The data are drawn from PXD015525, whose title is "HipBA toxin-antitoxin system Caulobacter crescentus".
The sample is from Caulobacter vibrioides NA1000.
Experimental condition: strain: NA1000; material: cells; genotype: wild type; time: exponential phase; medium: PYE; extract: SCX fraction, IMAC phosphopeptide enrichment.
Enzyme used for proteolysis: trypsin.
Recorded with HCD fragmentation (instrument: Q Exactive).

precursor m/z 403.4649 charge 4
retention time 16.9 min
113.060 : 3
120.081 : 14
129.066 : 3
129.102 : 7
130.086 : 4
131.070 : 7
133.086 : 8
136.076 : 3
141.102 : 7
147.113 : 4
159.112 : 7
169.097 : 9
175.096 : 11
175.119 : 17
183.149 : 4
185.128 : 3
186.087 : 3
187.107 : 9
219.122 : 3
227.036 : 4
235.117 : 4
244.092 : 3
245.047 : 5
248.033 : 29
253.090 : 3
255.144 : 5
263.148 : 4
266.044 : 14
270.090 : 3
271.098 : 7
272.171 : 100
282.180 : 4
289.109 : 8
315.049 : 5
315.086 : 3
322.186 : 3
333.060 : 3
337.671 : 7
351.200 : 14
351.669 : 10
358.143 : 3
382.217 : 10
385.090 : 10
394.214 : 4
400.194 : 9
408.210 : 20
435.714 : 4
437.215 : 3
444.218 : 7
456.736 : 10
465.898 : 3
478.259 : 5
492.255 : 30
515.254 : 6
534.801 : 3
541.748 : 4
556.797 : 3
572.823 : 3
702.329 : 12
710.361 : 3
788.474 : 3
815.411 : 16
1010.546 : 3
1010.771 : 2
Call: IAHDQHLPALAGDPR
How sure: low
Close rivals: IAHDQHLPAIAGDPR (low)
Leucine and isoleucine cannot be told apart here.
Observed mass: 1609.830 Da
Assigned peaks under the best match: 129.066 AG internal, 141.102 PA-CO internal, 169.097 PA internal, 175.119 y1, 185.128 b2, 244.092 DQ internal, 255.144 y2-NH3, 272.171 y2, 282.180 LPA internal, 322.186 b3, 351.669 b6++, 408.210 b7++, 437.215 b4, 444.218 y4, 456.736 b8++, 492.255 b9++, 515.254 y5, 702.329 b6, 815.411 b7